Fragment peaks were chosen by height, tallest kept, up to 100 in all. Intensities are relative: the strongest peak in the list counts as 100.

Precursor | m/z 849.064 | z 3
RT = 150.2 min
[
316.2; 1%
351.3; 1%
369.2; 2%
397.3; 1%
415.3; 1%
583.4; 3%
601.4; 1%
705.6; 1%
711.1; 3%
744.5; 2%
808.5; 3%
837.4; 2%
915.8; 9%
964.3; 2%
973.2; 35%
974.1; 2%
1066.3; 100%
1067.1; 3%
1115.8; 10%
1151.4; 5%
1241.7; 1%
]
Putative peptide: EDAVWDLTQVFADFAEGDFHPK[Label:13C(6)15N(2)] (highly likely, 90%)
Modifications: a heavy SILAC label on K22
Chemical formula: C111[13C]6H161N25[15N]2O37
Monoisotopic mass: 2544.1689 Da
Precursor neutral mass: 2544.170 Da
Order not fixed by the main ion series: E1-D2, L7-T8, V10-F11, A12-A15, E16-K22
Peak assignments:
m/z 837.4: y(7)
m/z 1241.7: y(11)
m/z 744.5: y(13)^2+ +VF
m/z 808.5: y(14)^2+ +Q
m/z 915.8: y(16)^2+ +LT
m/z 973.2: y(17)^2+ +D
m/z 1066.3: y(18)^2+ +W
m/z 711.1: y(18)^3+
m/z 1115.8: y(19)^2+ +V
m/z 1151.4: y(20)^2+ +A
m/z 316.2: b(3) +EDA
m/z 415.3: b(4) +V
m/z 601.4: b(5) +W
m/z 964.3: y(17)-18^2+
m/z 583.4: b(5)-18

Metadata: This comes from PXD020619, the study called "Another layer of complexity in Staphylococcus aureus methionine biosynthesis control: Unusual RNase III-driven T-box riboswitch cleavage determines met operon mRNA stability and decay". Sample from Staphylococcus aureus subsp. aureus str. Newman. Digestion protease: trypsin. The data were collected using CID fragmentation. MS2 resolution: low (0.5 m/z tolerance).